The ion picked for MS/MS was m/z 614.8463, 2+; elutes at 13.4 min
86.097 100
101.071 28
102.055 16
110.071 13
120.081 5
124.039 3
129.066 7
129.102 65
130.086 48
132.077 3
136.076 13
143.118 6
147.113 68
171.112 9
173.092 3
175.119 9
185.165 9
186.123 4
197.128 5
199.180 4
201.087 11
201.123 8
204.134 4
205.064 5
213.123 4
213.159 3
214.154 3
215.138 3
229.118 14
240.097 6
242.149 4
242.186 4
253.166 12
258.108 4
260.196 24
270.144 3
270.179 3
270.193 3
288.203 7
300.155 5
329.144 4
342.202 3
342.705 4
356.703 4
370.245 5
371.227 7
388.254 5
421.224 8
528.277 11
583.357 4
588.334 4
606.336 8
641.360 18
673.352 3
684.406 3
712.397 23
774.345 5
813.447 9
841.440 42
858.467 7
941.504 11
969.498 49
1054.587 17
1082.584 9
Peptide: no reliable match
Measured neutral mass: 1227.678 Da

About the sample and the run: Enzyme: trypsin. Tandem mass spectra were obtained on Q Exactive by means of HCD fragmentation.